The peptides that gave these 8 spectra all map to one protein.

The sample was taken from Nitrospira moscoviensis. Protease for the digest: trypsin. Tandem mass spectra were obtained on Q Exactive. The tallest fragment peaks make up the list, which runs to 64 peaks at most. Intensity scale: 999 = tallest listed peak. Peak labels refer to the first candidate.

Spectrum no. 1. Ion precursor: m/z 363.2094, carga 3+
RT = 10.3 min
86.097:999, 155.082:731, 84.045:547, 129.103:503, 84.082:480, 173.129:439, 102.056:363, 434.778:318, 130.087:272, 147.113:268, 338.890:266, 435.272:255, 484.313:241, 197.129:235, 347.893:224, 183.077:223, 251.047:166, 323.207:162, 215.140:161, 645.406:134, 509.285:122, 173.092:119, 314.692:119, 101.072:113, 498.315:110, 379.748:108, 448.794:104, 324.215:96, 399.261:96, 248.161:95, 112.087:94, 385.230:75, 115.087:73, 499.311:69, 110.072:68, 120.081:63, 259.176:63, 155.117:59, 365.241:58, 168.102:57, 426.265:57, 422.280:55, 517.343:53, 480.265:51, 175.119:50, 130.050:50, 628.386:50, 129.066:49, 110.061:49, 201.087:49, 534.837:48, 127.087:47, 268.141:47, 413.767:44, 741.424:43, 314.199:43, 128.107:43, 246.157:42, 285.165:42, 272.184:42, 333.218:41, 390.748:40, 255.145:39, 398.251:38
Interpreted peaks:
immonium L/I: 86.10
immonium E-H2O: 84.05
y1-H2O: 129.10
immonium K-NH3: 84.08
a1: 102.06
y1-NH3: 130.09
y1: 147.11
b2-H2O: 183.08
y5++: 323.21
y5: 645.41
a2: 173.09
y5-NH3++: 314.69
immonium Q: 101.07
y6++: 379.75
y2: 248.16
immonium R-NH3: 112.09
y4++: 259.18
y4: 517.34
b2: 201.09
y5-H2O++: 314.20
IQR internal: 398.25
Candidates, best first:
#1 EAEIQRLTK (very strong)

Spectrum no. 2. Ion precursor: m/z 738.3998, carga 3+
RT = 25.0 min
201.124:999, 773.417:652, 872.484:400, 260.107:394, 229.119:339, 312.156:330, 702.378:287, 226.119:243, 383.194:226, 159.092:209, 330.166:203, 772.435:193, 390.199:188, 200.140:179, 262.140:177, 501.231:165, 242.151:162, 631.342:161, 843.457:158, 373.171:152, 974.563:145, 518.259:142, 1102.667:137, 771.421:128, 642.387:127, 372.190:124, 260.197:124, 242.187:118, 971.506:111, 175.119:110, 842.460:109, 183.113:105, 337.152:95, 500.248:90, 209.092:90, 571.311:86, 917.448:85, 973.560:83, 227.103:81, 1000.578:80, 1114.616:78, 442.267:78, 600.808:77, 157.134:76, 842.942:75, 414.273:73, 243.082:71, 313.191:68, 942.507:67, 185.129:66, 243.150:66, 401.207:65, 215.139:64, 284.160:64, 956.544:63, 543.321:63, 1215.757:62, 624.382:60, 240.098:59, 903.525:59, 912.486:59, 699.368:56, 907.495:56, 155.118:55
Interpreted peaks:
a2: 201.12
y7: 773.42
y8: 872.48
b2: 229.12
b3-H2O: 312.16
y6: 702.38
b4-H2O: 383.19
b3: 330.17
y3: 390.20
AK internal: 200.14
y2: 262.14
y4-NH3: 501.23
LQ internal: 242.15
y5: 631.34
y3-NH3: 373.17
y4: 518.26
b7: 771.42
b6: 642.39
y3-H2O: 372.19
KL internal: 242.19
b9: 971.51
b8: 842.46
y4-H2O: 500.25
y9: 1000.58
y10: 1114.62
AKLE internal: 442.27
AL-CO internal: 157.13
y15++: 842.94
LTAK internal: 414.27
y17++: 942.51
AL internal: 185.13
b4: 401.21
LT internal: 215.14
b17++: 912.49
Candidates, best first:
#1 DLTAKLEAEQNKVAALQQDK (very strong)

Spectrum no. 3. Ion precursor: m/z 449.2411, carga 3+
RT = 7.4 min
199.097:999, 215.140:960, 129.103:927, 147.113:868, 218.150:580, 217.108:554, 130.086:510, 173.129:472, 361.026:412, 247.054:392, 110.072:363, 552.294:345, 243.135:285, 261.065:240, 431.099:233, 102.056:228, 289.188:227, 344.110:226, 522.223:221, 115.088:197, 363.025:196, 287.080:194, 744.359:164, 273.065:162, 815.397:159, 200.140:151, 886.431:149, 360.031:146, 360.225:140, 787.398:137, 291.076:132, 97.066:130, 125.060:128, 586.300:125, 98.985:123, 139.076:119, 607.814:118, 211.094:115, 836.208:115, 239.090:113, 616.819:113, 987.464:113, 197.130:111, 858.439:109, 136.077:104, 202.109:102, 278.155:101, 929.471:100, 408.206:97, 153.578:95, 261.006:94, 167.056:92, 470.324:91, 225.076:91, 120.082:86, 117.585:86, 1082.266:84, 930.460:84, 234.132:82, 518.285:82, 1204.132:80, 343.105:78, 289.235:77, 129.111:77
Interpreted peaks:
a2: 215.14
y1-H2O: 129.10
y1: 147.11
y2: 218.15
y1-NH3: 130.09
y11++: 552.29
b2: 243.14
immonium E: 102.06
y3: 289.19
y2-H2O: 200.14
y4: 360.23
y12-H2O++: 607.81
y12++: 616.82
Candidates, best first:
#1 LETARQESAAAAK (very strong)

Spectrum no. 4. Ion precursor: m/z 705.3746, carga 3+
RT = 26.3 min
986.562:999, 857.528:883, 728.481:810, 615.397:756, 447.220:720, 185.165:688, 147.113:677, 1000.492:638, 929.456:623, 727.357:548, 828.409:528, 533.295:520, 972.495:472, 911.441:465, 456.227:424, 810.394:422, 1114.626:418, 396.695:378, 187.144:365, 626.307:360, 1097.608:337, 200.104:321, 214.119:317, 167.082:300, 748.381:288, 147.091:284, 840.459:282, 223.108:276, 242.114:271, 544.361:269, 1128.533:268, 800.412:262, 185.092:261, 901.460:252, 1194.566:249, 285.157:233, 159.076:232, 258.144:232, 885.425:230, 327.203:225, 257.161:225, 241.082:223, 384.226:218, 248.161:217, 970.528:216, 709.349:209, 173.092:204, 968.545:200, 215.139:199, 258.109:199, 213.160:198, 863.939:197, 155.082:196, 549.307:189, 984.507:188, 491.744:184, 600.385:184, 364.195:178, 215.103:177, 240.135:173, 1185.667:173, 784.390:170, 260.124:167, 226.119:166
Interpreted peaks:
y8: 986.56
y7: 857.53
y6: 728.48
y5: 615.40
y1: 147.11
b10: 1000.49
b9: 929.46
b7: 727.36
b8: 828.41
a10: 972.50
b9-H2O: 911.44
b9-H2O++: 456.23
b8-H2O: 810.39
y9: 1114.63
b6: 626.31
y9-NH3: 1097.61
AQ internal: 200.10
GTT-H2O internal: 242.11
y4: 544.36
a8: 800.41
a9: 901.46
GT internal: 159.08
y2-NH3: 258.14
y2-H2O: 257.16
b7-H2O: 709.35
TA internal: 173.09
y8-H2O: 968.55
QE internal: 258.11
b16++: 863.94
TA-H2O internal: 155.08
y9-NH3++: 549.31
b18++: 984.51
b10-H2O++: 491.74
b3-NH3: 364.20
y10: 1185.67
GTT internal: 260.12
Candidates, best first:
#1 (pyro)-QRLMGGTTTAQEEIARLQK (very strong)

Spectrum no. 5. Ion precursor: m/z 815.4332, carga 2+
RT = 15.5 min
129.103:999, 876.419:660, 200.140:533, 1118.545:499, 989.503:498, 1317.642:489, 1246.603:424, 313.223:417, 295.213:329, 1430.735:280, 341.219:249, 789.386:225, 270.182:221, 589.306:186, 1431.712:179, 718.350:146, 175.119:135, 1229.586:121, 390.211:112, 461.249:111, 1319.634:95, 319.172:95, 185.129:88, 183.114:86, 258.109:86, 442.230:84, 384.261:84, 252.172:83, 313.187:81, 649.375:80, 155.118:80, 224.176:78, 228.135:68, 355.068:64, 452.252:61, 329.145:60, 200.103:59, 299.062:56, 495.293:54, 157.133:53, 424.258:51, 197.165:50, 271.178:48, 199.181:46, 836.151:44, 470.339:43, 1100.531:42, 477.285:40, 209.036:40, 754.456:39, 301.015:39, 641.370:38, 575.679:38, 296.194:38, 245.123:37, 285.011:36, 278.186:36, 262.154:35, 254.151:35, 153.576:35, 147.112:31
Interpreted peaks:
y9: 876.42
b2: 200.14
y11: 1118.55
y10: 989.50
y13: 1317.64
y12: 1246.60
b3: 313.22
b3-H2O: 295.21
y14: 1430.74
y8: 789.39
y6: 589.31
y7: 718.35
y1: 175.12
y12-NH3: 1229.59
y4: 390.21
y5: 461.25
y3: 319.17
LA internal: 185.13
b2-NH3: 183.11
QE internal: 258.11
LAQE internal: 442.23
b4: 384.26
LAQ internal: 313.19
AQE internal: 329.15
AQ internal: 200.10
b5-NH3: 495.29
LA-CO internal: 157.13
y11-H2O: 1100.53
b3-NH3: 296.19
y2-NH3: 245.12
y2: 262.15
Candidates, best first:
#1 AKLAQELSAEQAAGSR (very strong)

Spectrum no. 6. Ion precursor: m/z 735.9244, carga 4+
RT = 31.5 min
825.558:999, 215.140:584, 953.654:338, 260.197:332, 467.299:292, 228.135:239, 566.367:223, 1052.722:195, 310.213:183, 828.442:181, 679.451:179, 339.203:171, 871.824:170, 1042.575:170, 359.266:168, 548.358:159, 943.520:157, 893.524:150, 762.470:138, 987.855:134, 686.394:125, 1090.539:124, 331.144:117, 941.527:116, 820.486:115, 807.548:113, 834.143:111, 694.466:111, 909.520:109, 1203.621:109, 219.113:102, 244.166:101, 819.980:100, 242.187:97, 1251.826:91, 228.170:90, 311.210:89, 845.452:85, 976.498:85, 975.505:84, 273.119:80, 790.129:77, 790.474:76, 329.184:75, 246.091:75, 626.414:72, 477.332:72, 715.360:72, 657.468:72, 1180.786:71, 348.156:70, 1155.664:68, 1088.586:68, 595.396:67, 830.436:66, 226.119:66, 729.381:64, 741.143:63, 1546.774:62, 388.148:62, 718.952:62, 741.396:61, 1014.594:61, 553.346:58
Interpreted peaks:
y8: 825.56
b2: 215.14
y9: 953.65
y2: 260.20
PAGLK internal: 467.30
IN internal: 228.14
PAGLKV internal: 566.37
y10: 1052.72
b3-H2O: 310.21
PAGL internal: 339.20
y24+++: 871.82
b9: 1042.58
y3: 359.27
y17++: 893.52
y15++: 762.47
y16++ 13C: 820.49
y25+++: 909.52
y16++: 819.98
y2-H2O: 242.19
y12: 1251.83
VK internal: 228.17
SGQ internal: 273.12
y22+++: 790.13
TIN internal: 329.18
NM internal: 246.09
y12++: 626.41
y9++: 477.33
y6: 657.47
y11: 1180.79
b10: 1155.66
PAG internal: 226.12
DSGQ internal: 388.15
y14++: 718.95
Candidates, best first:
#1 LTINMVDRVLFDSGQAQVKPAGLKVLK (very strong)

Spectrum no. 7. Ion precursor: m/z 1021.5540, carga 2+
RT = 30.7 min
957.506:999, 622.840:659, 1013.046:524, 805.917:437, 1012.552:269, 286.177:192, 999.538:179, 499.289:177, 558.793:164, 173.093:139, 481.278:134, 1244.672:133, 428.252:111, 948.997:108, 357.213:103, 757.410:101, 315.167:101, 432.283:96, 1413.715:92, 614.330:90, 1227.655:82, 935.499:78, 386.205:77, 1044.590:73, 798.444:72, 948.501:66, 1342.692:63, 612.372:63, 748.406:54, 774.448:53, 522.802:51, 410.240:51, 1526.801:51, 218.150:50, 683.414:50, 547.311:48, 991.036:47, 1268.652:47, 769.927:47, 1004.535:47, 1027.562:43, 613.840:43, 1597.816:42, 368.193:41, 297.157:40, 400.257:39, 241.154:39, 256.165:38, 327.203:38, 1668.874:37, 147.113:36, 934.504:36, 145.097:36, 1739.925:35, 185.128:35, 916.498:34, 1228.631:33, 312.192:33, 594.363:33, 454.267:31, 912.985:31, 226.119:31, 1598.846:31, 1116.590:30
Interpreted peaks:
y11++: 622.84
parent-NH3++: 1013.05
b16++: 805.92
parent-H2O++: 1012.55
b3: 286.18
b6: 499.29
b2: 173.09
b6-H2O: 481.28
y11: 1244.67
b5: 428.25
b19++ 13C: 949.00
b4: 357.21
y4: 432.28
y13-NH3: 1413.72
y11-NH3++: 614.33
y11-NH3: 1227.66
y9: 1044.59
b9: 798.44
b19++: 948.50
b7: 612.37
b15++: 748.41
y7: 774.45
b5-H2O: 410.24
y14-NH3: 1526.80
y2: 218.15
b8: 683.41
y5: 547.31
b13: 1268.65
y9-NH3: 1027.56
y11-H2O++: 613.84
a5: 400.26
AIA internal: 256.17
AIAA internal: 327.20
y16-NH3: 1668.87
y1: 147.11
a2: 145.10
AI internal: 185.13
b7-H2O: 594.36
b18++: 912.99
Candidates, best first:
#1 TAIAAALADAENRARDLTAK (very strong)

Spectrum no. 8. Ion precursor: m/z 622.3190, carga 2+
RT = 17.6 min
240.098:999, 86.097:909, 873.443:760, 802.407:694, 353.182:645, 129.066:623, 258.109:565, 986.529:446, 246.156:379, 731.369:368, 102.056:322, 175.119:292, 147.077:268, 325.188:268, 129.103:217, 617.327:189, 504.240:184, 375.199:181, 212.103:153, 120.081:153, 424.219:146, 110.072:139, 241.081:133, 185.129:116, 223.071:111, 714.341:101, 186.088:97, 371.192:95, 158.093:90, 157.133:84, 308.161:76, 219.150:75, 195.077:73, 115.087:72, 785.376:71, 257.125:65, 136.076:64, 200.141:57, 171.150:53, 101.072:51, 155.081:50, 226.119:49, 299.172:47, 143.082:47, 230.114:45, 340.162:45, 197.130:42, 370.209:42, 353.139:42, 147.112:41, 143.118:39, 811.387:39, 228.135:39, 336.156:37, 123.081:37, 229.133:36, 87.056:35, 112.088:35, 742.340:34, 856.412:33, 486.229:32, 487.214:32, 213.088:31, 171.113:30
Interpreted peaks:
b2-H2O: 240.10
immonium L/I: 86.10
y8: 873.44
y7: 802.41
b3-H2O: 353.18
b2: 258.11
y9: 986.53
y2: 246.16
y6: 731.37
a1: 102.06
y1: 175.12
y5: 617.33
y4: 504.24
y3: 375.20
b4-H2O: 424.22
b2-NH3: 241.08
LA internal: 185.13
y6-NH3: 714.34
AN internal: 186.09
b3: 371.19
y1-NH3: 158.09
LA-CO internal: 157.13
AA-CO internal: 115.09
y7-NH3: 785.38
AAN internal: 257.13
NL-CO internal: 200.14
immonium Q: 101.07
ANL internal: 299.17
AA internal: 143.08
a2: 230.11
LAAN internal: 370.21
NL internal: 228.14
y2-NH3: 229.13
immonium N: 87.06
immonium R-NH3: 112.09
y8-NH3: 856.41
y4-H2O: 486.23
y4-NH3: 487.21
Candidates, best first:
#1 EQLAANLEEAR (very strong)

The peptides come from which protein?
OmpA-like domain-containing protein (NITMOv2_2507, A0A0K2GD97).

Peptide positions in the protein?
AKLAQELSAEQAAGSR (62-77), LETARQESAAAAK (138-150), TAIAAALADAENRARDLTAK (167-186), DLTAKLEAEQNKVAALQQDK (182-201), QRLMGGTTTAQEEIARLQK (202-220), EQLAANLEEAR (316-326), EAEIQRLTK (347-355), LTINMVDRVLFDSGQAQVKPAGLKVLK (382-408).

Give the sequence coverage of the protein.
130 of its 513 residues (25%).